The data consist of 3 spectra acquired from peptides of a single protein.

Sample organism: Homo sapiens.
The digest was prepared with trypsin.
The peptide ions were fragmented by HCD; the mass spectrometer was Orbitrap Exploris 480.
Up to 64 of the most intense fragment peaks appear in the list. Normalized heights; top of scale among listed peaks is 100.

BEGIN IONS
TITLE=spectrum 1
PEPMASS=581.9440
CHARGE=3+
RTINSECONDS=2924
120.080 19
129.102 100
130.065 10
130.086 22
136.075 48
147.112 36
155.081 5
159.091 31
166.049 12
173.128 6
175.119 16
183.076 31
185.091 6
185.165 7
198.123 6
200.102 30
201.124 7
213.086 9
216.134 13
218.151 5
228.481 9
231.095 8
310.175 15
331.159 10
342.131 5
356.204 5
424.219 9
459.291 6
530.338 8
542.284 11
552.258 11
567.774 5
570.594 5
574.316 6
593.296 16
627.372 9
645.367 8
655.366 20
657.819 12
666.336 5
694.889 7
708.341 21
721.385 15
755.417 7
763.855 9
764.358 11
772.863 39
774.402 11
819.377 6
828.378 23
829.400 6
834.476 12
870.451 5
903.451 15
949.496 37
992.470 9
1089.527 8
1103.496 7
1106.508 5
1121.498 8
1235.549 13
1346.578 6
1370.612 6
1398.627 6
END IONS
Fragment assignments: 147.11 = y1 +K, 310.18 = y2 +Y, 424.22 = y3 +N, 829.40 = y6 +YLE, 593.30 = y9^2 +AER, 657.82 = y10^2 +E, 708.34 = y11^2 +T, 772.86 = y12^2 +E, 200.10 = b2 +AQ, 129.10 = y1-18, 130.09 = y1-17, 763.86 = y12-18^2, 828.38 = y13-17^2, 183.08 = b2-17, 136.08 = imm Y, 764.36 = y12-18^2 iso1
Assignment: AQETEAERYLENYK, very strong
Likely co-fragmented peptide: RQAWLWEEDKNLR (3+, m/z 581.97): 175.12 = y1, 356.20 = b3, 530.34 = y4, 542.28 = b4, 645.37 = y5, 655.37 = b5, 903.45 = y7, 1089.53 = y8

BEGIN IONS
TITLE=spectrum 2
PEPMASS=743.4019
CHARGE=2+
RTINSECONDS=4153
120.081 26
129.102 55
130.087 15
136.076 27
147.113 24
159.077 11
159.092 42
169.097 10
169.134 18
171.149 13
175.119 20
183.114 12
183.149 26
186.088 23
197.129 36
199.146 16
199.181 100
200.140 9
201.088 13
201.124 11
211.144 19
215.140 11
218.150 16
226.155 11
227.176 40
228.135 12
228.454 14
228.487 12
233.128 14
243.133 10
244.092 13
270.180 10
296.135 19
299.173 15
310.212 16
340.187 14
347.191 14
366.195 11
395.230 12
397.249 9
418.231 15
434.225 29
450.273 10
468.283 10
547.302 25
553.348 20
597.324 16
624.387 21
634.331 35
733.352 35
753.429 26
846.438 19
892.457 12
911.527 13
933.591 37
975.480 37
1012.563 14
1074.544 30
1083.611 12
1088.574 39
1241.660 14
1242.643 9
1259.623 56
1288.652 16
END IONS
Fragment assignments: 147.11 = y1 +K, 218.15 = y2 +A, 347.19 = y3 +E, 418.23 = y4 +A, 733.35 = y6 +WE, 846.44 = y7 +I, 975.48 = y8 +E, 1074.54 = y9 +V, 1259.62 = y11 +GQ, 227.18 = b2 +LI, 129.10 = y1-18, 130.09 = y1-17, 200.14 = y2-18, 201.12 = y2-17, 395.23 = b4-17, 199.18 = a2, 299.17 = int IGQ, 159.09 = imm W
Assignment: LIGQVEIWEAEAK, very strong

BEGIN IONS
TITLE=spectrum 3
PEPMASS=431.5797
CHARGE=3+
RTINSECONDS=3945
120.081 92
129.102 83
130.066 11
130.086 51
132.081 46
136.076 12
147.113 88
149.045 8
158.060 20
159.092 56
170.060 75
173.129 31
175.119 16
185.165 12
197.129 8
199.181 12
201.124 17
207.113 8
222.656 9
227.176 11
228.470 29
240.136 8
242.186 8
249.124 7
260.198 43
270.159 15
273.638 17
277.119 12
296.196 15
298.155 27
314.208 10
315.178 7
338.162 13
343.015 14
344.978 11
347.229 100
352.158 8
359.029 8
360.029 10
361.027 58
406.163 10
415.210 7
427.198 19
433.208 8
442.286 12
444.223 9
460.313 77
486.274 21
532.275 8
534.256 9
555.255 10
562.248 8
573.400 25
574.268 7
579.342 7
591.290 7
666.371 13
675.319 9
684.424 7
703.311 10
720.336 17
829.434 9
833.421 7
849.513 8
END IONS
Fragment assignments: 147.11 = y1 +K, 260.20 = y2 +L, 347.23 = y3 +S, 460.31 = y4 +I, 573.40 = y5 +I, 849.51 = y7 +FE, 315.18 = b2 +WK, 444.22 = b3 +E, 591.29 = b4 +F, 720.34 = b5 +E, 833.42 = b6 +I, 129.10 = y1-18, 130.09 = y1-17, 242.19 = y2-18, 684.42 = y6-18, 298.16 = b2-17, 427.20 = b3-17, 574.27 = b4-17, 703.31 = b5-17, 352.16 = b5-17^2, 173.13 = int IS-28, 199.18 = int II-28, 201.12 = int IS, 227.18 = int II, 249.12 = int EF-28, 277.12 = int EF, 296.20 = int IIS-18, 314.21 = int IIS, 406.16 = int EFE, 534.26 = int KEFE, 120.08 = imm F, 159.09 = imm W
Assignment: WKEFEIISLK, very strong

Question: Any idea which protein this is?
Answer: Nesprin-2 (SYNE2, Q8WXH0).